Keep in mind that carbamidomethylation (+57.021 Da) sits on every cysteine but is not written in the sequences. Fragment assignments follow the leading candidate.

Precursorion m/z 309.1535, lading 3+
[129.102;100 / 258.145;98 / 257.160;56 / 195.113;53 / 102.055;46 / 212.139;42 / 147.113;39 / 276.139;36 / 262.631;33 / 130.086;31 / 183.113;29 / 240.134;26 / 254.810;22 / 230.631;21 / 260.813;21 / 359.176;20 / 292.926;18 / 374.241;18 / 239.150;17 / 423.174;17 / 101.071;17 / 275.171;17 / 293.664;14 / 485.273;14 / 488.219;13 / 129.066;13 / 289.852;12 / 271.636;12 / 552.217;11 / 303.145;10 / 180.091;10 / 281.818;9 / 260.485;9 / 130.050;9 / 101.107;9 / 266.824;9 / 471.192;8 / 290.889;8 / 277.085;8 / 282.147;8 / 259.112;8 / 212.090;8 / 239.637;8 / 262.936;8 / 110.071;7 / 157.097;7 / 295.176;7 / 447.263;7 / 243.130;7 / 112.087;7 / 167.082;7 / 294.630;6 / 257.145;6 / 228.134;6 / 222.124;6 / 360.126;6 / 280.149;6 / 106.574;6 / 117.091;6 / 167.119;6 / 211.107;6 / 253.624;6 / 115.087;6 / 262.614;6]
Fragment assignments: Imm-Q at 101.071; a1 at 101.107; Imm-E at 102.055; y1-H2O at 129.102; y1-NH3 at 130.086; y1 at 147.113; b3++ at 212.090; b2-CH4SO at 212.139; y2-H2O at 257.160; y2-NH3 at 258.145; b2-NH3 at 259.112; y2 at 275.171; b2 at 276.139; b3-CH4SO at 359.176; y3 at 374.241; b3 at 423.174; y4-H2O at 485.273; b4-CH4SO at 488.219; b4 at 552.217
Candidate sequences:
#1 KM(ox)M(ox)EVQK (prob. 0.98)
PTMs: oxidation on M2 and oxidation on M3
Molecular formula: C37H68N10O13S2
Monoisotopic mass: 924.4409 Da
Mass error: -2.4 ppm
Share of listed intensity explained: 53%
Bond coverage: 5 of 6
Protein's organism: Homo sapiens
Order taken from the database: K1-M2

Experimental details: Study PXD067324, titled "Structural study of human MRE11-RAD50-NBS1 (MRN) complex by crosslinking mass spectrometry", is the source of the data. The analysed material came from Homo sapiens. Recorded for this sample: material: purified recombinant MRN complex with ATM and DNA; strain: Expi293F (expression host); treatment: BS3 crosslinking with 80 bp dsDNA, ATP and ATM; extract: in-gel trypsin digest. Protease used: trypsin. Instrument | Orbitrap Exploris 480. The software merged each recognised isotope cluster into one peak at charge 1.